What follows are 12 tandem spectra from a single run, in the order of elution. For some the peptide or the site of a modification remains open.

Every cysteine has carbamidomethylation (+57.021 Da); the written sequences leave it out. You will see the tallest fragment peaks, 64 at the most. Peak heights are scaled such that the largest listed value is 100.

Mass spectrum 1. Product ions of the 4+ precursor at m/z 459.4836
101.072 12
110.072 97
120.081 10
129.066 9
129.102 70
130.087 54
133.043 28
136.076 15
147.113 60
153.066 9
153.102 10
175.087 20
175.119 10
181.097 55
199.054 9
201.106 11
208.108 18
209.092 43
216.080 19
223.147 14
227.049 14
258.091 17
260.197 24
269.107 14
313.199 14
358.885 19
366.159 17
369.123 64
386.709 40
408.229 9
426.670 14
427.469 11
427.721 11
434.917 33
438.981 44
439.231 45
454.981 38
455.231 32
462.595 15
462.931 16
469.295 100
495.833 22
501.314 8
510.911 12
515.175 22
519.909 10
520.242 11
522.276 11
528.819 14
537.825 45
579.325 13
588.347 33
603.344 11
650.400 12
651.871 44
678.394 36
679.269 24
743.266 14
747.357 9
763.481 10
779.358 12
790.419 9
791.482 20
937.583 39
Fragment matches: {"y(1) +K": 147.113, "y(2) +I": 260.197, "y(8)": 937.583, "y(8)++": 469.295, "y(8)+++": 313.199, "y(9)++ +H": 537.825, "y(9)+++": 358.885, "y(10)++ +M": 603.344, "y(11)++ +P": 651.871, "y(11)+++": 434.917, "y(14)++++ +PCM(ox)": 427.469, "y(1)-H2O": 129.102, "y(1)-NH3": 130.087, "y(9)-H2O++": 528.819, "b(2)-H2O": 208.108, "b(2)-NH3": 209.092, "b(3)-NH3": 369.123, "b(4)-H2O": 515.175, "b(6)-H2O": 743.266, "b(13)-H2O++": 779.358, "a(1)": 101.072, "p-H2O++++": 454.981, "p-NH3++++": 455.231, "int PC": 258.091, "int MH": 269.107, "int PMH": 366.159, "int PDRPL": 579.325, "int PDRPLV": 678.394, "immonium H": 110.072, "immonium C(cam)": 133.043, "y(14)++++ isotope": 427.721}
Ranking:
  QPCM(ox)PMHPDRPLVIK (prob. 0.90)
Formula: C79H131N23O21S3; Precursor error: +0.1 ppm; Taxon: Homo sapiens; Neutral mass: 1833.905 Da

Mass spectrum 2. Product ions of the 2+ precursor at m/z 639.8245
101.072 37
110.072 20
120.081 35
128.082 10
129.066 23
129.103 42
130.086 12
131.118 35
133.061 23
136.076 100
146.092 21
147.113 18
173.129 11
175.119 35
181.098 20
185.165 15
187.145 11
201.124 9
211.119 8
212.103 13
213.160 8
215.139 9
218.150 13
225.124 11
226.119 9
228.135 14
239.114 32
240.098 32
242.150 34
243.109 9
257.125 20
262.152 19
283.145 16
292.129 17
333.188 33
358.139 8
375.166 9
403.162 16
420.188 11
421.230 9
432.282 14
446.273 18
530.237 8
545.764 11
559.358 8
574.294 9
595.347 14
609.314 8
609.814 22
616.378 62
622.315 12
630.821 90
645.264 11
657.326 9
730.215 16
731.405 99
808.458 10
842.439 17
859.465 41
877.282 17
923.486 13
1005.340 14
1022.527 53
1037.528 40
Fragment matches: {"y(1) +R": 175.119, "y(2) +S": 262.152, "y(3) +A": 333.188, "y(4) +L": 446.273, "y(5) +L": 559.358, "y(6) +G": 616.378, "y(7) +N(deam)": 731.405, "y(8) +Q": 859.465, "y(9) +Y": 1022.527, "b(2) +QQ": 257.125, "b(3) +Y": 420.188, "y(8)-NH3": 842.439, "y(8)-H2O++": 421.230, "b(2)-H2O": 239.114, "b(2)-NH3": 240.098, "b(3)-NH3": 403.162, "b(4)-H2O": 530.237, "b(5)-H2O": 645.264, "a(1)": 101.072, "p-H2O++": 630.821, "int QY": 292.129, "immonium Y": 136.076}
Ranking:
  QQYQN(deam)GLLASR (prob. 0.99)
Formula: C54H87N17O19; Precursor error: -1.5 ppm; Taxon: Homo sapiens; Neutral mass: 1277.634 Da

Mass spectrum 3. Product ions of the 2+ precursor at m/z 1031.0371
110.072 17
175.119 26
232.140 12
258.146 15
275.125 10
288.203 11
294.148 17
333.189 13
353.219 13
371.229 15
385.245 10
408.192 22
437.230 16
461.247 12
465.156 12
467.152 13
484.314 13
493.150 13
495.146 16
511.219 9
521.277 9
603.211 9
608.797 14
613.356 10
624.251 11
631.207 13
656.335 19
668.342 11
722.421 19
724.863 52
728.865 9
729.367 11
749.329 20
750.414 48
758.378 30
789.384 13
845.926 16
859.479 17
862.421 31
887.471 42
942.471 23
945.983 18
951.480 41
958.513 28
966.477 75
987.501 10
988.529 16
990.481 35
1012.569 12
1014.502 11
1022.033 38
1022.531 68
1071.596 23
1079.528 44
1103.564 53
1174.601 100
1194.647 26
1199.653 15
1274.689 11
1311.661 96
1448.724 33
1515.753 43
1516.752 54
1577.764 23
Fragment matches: {"y(1) +R": 175.119, "y(2) +G": 232.140, "y(3) +T": 333.189, "y(4) +Q": 461.247, "y(6) +CQ": 749.329, "y(7) +L": 862.421, "y(8) +Q": 990.481, "y(9) +L": 1103.564, "y(10) +A": 1174.601, "y(11) +H": 1311.661, "y(11)++": 656.335, "y(12) +H": 1448.724, "y(12)++": 724.863, "y(13) +E": 1577.764, "y(13)++": 789.384, "y(14)++ +L": 845.926, "y(16)++ +SL": 945.983, "b(3) +VAS": 258.146, "b(4) +L": 371.229, "b(5) +L": 484.314, "b(6) +E": 613.356, "b(7) +H": 750.414, "b(8) +H": 887.471, "b(9) +A": 958.513, "b(10) +L": 1071.596, "b(11) +Q": 1199.653, "b(4)-H2O": 353.219, "a(7)": 722.421, "a(8)": 859.479, "p-H2O++": 1022.033, "p-NH3++": 1022.531, "int HH": 275.125, "int ASLL": 385.245, "immonium H": 110.072}
Ranking:
  VASLLEHHALQLCQQTGR (prob. 0.99)
Formula: C87H145N29O27S; Precursor error: +0.5 ppm; Taxon: Homo sapiens; Neutral mass: 2060.060 Da

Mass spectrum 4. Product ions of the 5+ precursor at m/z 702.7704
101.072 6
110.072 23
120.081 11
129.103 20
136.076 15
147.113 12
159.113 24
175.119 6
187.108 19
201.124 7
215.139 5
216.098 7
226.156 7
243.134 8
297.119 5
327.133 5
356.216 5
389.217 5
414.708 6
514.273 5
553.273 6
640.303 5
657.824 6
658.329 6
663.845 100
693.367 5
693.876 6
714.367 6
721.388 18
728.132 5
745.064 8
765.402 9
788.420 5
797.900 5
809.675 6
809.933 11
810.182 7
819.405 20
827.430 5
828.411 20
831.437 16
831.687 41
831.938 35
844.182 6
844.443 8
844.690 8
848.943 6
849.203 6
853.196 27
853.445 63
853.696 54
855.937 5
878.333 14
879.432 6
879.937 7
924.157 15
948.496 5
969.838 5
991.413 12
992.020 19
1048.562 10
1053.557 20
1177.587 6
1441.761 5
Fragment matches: {"y(1) +K": 147.113, "y(7)": 828.411, "y(7)++": 414.708, "y(9) +PK": 1053.557, "y(12) +PYK": 1441.761, "y(12)++": 721.388, "y(16)++": 948.496, "y(17)++ +S": 992.020, "y(18)++ +I": 1048.562, "y(19)+++ +H": 745.064, "y(24)+++": 924.157, "y(25)+++ +H": 969.838, "b(2) +VS": 187.108, "y(1)-H2O": 129.103, "b(8)-NH3": 819.405, "a(2)": 159.113, "int SI": 201.124, "int KP": 226.156, "int PYK": 389.217, "immonium Q": 101.072, "immonium H": 110.072, "immonium F": 120.081, "immonium Y": 136.076}
Ranking:
  VSSSIQHPETPLHISGFHLPYKPKPPQETEK as its M+1 isotope (prob. 0.90)
Formula: C160H246N42O47; Taxon: Homo sapiens; Neutral mass: 3508.816 Da (M+1 peak)

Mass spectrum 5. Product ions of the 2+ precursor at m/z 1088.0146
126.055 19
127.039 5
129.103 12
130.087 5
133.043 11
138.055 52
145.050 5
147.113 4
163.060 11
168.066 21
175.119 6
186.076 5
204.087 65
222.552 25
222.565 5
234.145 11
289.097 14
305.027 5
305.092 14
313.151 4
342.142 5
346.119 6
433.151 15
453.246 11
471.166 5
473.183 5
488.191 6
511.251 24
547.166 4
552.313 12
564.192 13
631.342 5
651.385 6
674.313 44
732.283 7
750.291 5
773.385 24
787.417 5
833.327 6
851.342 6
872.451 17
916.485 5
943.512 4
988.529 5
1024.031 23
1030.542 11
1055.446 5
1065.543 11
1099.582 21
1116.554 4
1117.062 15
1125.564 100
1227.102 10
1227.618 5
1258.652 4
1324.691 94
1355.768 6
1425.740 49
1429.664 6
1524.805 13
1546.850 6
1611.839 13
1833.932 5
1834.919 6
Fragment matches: {"y(1) +K": 147.113, "y(2) +S": 234.145, "y(5) +GGY": 511.251, "y(6) +Y": 674.313, "y(7) +V": 773.385, "y(8) +V": 872.451, "y(11) +GGI": 1099.582, "y(13) +PQ": 1324.691, "y(14) +T": 1425.740, "y(15) +V": 1524.805, "y(16) +S": 1611.839, "b(3) +SGC": 305.092, "b(4) +Q": 433.151, "b(5) +M": 564.192, "b(7) +SV": 750.291, "b(8) +T": 851.342, "y(1)-H2O": 129.103, "y(1)-NH3": 130.087, "b(5)-NH3": 547.166, "b(7)-H2O": 732.283, "b(8)-H2O": 833.327, "int CQ": 289.097, "int GCQ": 346.119, "int PQGGI": 453.246, "int PQGGIV": 552.313, "immonium C(cam)": 133.043}
Ranking:
  SGCQMSVTPQGGIVVYGGYSK (prob. 0.99)
Formula: C93H147N25O31S2; Precursor error: +0.5 ppm; Taxon: Homo sapiens; Neutral mass: 2174.015 Da

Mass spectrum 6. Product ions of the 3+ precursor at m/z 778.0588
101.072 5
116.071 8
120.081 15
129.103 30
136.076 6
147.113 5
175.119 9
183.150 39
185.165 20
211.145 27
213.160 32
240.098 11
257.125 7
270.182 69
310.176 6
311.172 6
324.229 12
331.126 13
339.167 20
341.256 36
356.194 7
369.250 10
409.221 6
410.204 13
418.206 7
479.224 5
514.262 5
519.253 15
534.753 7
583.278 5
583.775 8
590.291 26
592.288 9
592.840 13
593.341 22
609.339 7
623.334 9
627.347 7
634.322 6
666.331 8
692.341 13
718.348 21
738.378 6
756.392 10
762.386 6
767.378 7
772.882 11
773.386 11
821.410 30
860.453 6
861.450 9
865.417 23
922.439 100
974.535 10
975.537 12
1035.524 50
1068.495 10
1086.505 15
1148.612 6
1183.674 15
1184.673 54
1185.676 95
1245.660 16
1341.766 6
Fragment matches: {"y(1) +R": 175.119, "y(3) +NE": 418.206, "y(4) +T": 519.253, "y(5) +A": 590.291, "y(6) +Q": 718.348, "y(7) +F": 865.417, "y(8) +G": 922.439, "y(9) +L": 1035.524, "y(10) +I": 1148.612, "y(11) +P": 1245.660, "y(11)++": 623.334, "b(2) +QQ": 257.125, "b(3) +V": 356.194, "b(5) +AS": 514.262, "b(6) +L": 627.347, "b(7) +E": 756.392, "b(10) +TND": 1086.505, "b(2)-NH3": 240.098, "b(3)-NH3": 339.167, "b(4)-H2O": 409.221, "b(4)-NH3": 410.204, "b(6)-H2O": 609.339, "b(7)-H2O": 738.378, "b(10)-H2O": 1068.495, "a(1)": 101.072, "int PIL": 324.229, "int TND": 331.126, "immonium F": 120.081}
Ranking:
  QQVASLETNDPILGFQATNER as its M+1 isotope (prob. 0.90)
Formula: C99H159N29O36; Taxon: Homo sapiens; Neutral mass: 2331.155 Da (M+1 peak)

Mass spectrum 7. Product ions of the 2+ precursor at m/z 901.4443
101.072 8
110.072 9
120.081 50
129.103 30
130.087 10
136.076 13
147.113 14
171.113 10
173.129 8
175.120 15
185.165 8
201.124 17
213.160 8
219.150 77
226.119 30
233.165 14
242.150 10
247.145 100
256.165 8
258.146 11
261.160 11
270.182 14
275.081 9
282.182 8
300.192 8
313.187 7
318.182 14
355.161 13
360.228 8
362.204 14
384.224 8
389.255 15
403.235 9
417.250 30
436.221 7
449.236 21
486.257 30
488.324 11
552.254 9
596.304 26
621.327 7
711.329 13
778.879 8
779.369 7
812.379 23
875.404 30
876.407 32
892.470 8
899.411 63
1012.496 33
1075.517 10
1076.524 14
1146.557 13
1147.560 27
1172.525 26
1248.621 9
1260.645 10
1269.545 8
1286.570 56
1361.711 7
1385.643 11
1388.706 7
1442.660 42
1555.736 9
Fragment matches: {"y(1) +K": 147.113, "y(3) +SQ": 362.204, "y(4) +S": 449.236, "y(5) +F": 596.304, "y(6) +D": 711.329, "y(7) +T": 812.379, "y(8) +S": 899.411, "y(9) +L": 1012.496, "y(10) +C": 1172.525, "y(11) +N": 1286.570, "y(12) +V": 1385.643, "y(13) +G": 1442.660, "y(14) +I": 1555.736, "b(2) +VF": 247.145, "b(3) +I": 360.228, "b(4) +G": 417.250, "y(1)-H2O": 129.103, "y(1)-NH3": 130.087, "y(2)-NH3": 258.146, "y(11)-NH3": 1269.545, "a(2)": 219.150, "a(4)": 389.255, "int IG": 171.113, "int LS-CO": 173.129, "int LS": 201.124, "int FI-CO": 233.165, "int FI": 261.160, "int IGV": 270.182, "int NC": 275.081, "int FIG": 318.182, "int IGVN": 384.224, "immonium Q": 101.072, "immonium F": 120.081}
Ranking:
  VFIGVNCLSTDFSSQK (prob. 0.99)
Formula: C79H124N20O26S; Precursor error: +1.3 ppm; Taxon: Homo sapiens; Neutral mass: 1800.874 Da
Probably mixed in: VLSLQIASIPVECSQR, 2+, precursor 900.49. Ions: y(1) 175.120, b(2) 213.160, b(3) 300.192, y(7) 875.404, y(9) 1075.517, y(10) 1146.557

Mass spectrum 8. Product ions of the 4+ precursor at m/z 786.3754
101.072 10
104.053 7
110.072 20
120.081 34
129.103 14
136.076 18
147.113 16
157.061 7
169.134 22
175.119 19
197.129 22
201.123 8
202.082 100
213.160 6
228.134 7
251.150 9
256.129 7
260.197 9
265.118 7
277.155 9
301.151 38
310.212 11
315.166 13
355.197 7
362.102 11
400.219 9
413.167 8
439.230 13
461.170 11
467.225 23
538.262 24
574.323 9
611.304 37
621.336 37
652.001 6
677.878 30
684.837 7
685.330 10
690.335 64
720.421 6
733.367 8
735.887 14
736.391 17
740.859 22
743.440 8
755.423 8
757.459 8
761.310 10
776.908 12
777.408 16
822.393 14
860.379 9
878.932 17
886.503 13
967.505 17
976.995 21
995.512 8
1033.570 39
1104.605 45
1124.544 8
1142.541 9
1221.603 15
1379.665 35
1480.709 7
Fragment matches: {"y(1) +K": 147.113, "y(2) +I": 260.197, "y(6)": 755.423, "y(8) +PD": 967.505, "y(12)": 1379.665, "y(12)++": 690.335, "y(13) +T": 1480.709, "y(13)++": 740.859, "y(14)++ +Y": 822.393, "y(15)++ +L": 878.932, "y(17)++ +PV": 976.995, "b(2) +SN": 202.082, "b(3) +V": 301.151, "b(4) +V": 400.219, "b(7) +DDM": 761.310, "b(8) +V": 860.379, "y(1)-H2O": 129.103, "int TPG": 256.129, "int PVL": 310.212, "int VQS": 315.166, "int DDM": 362.102, "int PGEE": 413.167, "int VDDM": 461.170, "int PVLYT": 574.323, "immonium Q": 101.072, "immonium M": 104.053, "immonium H": 110.072, "immonium Y": 136.076}
Ranking:
  SNVVDDMVQSN(deam)PVLYTPGEEPDHCVVIK (prob. 0.40)
  SNVVDDMVQ(deam)SNPVLYTPGEEPDHCVVIK (prob. 0.30)
  SNVVDDMVQSNPVLYTPGEEPDHCVVIK as its M+1 isotope (prob. 0.30)
Taxon: Homo sapiens; Neutral mass: 3141.472 Da

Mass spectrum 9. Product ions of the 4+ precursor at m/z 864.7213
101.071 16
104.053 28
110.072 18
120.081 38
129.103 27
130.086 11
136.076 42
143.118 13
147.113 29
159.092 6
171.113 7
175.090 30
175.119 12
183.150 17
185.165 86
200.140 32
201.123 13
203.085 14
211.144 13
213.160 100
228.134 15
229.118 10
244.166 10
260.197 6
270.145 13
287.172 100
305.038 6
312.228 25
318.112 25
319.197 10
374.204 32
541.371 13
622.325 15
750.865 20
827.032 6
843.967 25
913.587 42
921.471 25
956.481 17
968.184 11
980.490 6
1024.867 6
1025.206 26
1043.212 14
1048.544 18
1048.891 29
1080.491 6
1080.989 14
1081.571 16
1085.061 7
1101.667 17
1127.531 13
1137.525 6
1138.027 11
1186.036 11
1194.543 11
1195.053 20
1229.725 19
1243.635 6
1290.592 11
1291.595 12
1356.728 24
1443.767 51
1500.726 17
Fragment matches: {"y(1) +K": 147.113, "y(2) +L": 260.197, "y(5) +PLA": 541.371, "y(8) +PFK": 913.587, "y(10) +ST": 1101.667, "y(11) +Q": 1229.725, "y(28)+++": 1024.867, "y(29)+++ +A": 1048.544, "y(30)+++ +V": 1081.571, "b(2) +IV": 213.160, "b(3) +V": 312.228, "y(1)-H2O": 129.103, "y(1)-NH3": 130.086, "a(2)": 185.165, "int VAG": 228.134, "immonium Q": 101.071, "immonium F": 120.081, "y(28)+++ isotope": 1025.206}
Ranking:
  IVVAGNNEDVSFSRPADLDLIQSTPFKPLALK as its M+1 isotope (prob. 0.90)
Formula: C156H252N40O48; Taxon: Homo sapiens; Neutral mass: 3454.856 Da (M+1 peak)

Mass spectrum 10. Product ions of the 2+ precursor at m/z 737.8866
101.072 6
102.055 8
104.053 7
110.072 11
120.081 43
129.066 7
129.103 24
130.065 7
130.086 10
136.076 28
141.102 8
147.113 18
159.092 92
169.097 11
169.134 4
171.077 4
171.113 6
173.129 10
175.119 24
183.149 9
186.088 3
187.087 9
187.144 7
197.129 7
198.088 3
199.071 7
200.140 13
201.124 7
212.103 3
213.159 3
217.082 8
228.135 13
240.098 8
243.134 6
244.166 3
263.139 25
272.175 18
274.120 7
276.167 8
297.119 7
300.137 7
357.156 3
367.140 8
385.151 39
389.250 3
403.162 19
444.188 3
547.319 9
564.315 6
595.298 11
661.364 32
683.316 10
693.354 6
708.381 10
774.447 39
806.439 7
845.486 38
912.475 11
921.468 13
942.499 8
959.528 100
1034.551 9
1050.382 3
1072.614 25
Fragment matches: {"y(1) +R": 175.119, "y(2) +T": 276.167, "y(3) +I": 389.250, "y(5) +SA": 547.319, "y(6) +N": 661.364, "y(7) +L": 774.447, "y(8) +A": 845.486, "y(9) +N": 959.528, "y(10) +I": 1072.614, "b(2) +ES": 217.082, "b(3) +W": 403.162, "y(9)-NH3": 942.499, "b(2)-H2O": 199.071, "b(3)-H2O": 385.151, "b(6)-H2O": 683.316, "a(1)": 102.055, "int NA": 186.088, "int IN-CO": 200.140, "int IN": 228.135, "int SW": 274.120, "immonium W": 159.092}
Ranking:
  ESWINALNSAITR (prob. 0.99)
Formula: C64H103N19O21; Precursor error: +0.7 ppm; Taxon: Homo sapiens; Neutral mass: 1473.759 Da

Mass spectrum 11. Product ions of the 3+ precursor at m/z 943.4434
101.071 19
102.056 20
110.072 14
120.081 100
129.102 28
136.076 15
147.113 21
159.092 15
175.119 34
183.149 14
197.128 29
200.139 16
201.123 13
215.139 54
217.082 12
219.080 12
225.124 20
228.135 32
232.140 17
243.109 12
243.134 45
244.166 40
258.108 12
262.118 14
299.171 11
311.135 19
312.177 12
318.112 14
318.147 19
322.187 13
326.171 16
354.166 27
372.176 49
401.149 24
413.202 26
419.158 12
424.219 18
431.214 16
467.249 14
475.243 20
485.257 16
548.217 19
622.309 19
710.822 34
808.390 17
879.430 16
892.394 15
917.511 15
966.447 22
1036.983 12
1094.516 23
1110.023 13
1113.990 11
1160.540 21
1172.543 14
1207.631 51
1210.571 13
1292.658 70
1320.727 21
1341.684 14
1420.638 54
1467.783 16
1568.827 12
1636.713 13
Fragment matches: {"y(1) +R": 175.119, "y(2) +H": 312.177, "y(3) +Y": 475.243, "y(4) +F": 622.309, "y(5) +W": 808.390, "y(6) +A": 879.430, "y(8) +QS": 1094.516, "y(11) +PND": 1420.638, "y(11)++": 710.822, "y(13) +TD": 1636.713, "y(14)++ +F": 892.394, "b(2) +EL": 243.134, "b(3) +E": 372.176, "b(4) +L": 485.257, "b(11)": 1292.658, "y(18)-NH3++": 1113.990, "b(2)-H2O": 225.124, "b(3)-H2O": 354.166, "b(4)-H2O": 467.249, "a(1)": 102.056, "a(2)": 215.139, "int VQ-CO": 200.139, "int TD": 217.082, "int VQ": 228.135, "int QN": 243.109, "immonium Q": 101.071, "immonium H": 110.072, "immonium F": 120.081, "immonium Y": 136.076, "immonium W": 159.092}
Ranking:
  ELELVQNAFFTDPNDQSAWFYHR as its M+1 isotope (prob. 0.90)
Formula: C130H179N33O39; Taxon: Homo sapiens; Neutral mass: 2827.308 Da (M+1 peak)

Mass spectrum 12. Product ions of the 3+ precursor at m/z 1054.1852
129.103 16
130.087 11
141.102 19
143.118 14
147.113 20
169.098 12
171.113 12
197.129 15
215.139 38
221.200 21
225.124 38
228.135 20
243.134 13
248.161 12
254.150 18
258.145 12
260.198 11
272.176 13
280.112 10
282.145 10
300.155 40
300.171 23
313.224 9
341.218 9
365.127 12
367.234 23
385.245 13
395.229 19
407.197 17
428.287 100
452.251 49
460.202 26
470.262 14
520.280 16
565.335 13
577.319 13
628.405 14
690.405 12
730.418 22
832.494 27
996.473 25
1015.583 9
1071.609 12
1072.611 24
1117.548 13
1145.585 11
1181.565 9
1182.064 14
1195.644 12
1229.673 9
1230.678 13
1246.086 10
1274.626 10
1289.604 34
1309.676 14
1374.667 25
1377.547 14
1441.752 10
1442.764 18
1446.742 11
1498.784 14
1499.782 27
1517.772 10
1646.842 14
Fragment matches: {"y(1) +K": 147.113, "y(2) +L": 260.198, "y(4) +PA": 428.287, "y(6) +SL": 628.405, "y(8) +GF": 832.494, "y(11) +FTD": 1195.644, "y(12) +N": 1309.676, "y(13) +H": 1446.742, "y(14) +A": 1517.772, "y(18)++": 996.473, "y(21)++ +EQI": 1181.565, "y(22)++ +E": 1246.086, "y(23)++ +S": 1289.604, "y(25)++ +GL": 1374.667, "b(2) +EL": 243.134, "b(3) +G": 300.155, "b(5) +LG": 470.262, "y(1)-H2O": 129.103, "y(1)-NH3": 130.087, "y(3)-H2O": 313.224, "b(2)-H2O": 225.124, "b(3)-H2O": 282.145, "b(4)-H2O": 395.229, "b(5)-H2O": 452.251, "b(6)-H2O": 565.335, "a(2)": 215.139, "int PA-CO": 141.102, "int LG-CO": 143.118, "int PA": 169.098, "int LG": 171.113, "int GLG": 228.135, "int GLS": 258.145, "int LGLG": 341.218, "y(21)++ isotope": 1182.064}
Ranking:
  ELGLGLSEEQISEEEAHNFTDGFSLPALK (prob. 0.99)
Formula: C139H214N34O50; Precursor error: +2.8 ppm; Taxon: Homo sapiens; Neutral mass: 3159.534 Da
Probably mixed in: GDVDMSEVEHFMPILMEK, 2+, precursor 1053.98. Ions: y(3) 407.197, y(4) 520.280, y(6) 730.418, y(9) 1145.585, y(10) 1274.626, b(12) 1377.547

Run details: The sample originates from Homo sapiens. Sample details: material: bladder tissue; method: LC-MS/MS, Q Exactive HF. Cleaved with trypsin. The data were collected using HCD fragmentation.